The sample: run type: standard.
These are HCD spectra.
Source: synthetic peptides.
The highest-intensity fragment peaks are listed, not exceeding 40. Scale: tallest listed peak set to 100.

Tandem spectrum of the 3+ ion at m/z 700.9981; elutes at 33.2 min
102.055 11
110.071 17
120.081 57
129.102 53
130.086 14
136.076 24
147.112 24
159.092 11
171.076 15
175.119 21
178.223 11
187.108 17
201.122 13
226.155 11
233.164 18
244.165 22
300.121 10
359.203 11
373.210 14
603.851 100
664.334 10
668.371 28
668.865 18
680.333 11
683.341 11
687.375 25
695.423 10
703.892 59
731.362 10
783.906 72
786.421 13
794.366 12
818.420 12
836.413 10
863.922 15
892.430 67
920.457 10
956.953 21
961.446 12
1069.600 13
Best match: STEGC[Carbamidomethyl]C[Carbamidomethyl]AEPSAELPRLPAR - probable
Mods: carbamidomethylation on C5 and carbamidomethylation on C6
Calculated monoisotopic mass: 2099.9728 Da
Fragment assignments:
102.06,imm E
171.08,b2-H2O+
175.12,y1+
300.12,b3-H2O+
603.85,y11++
668.37,y12++
703.89,y13++
783.91,y14++
863.92,y15++
892.43,y16++
956.95,y17++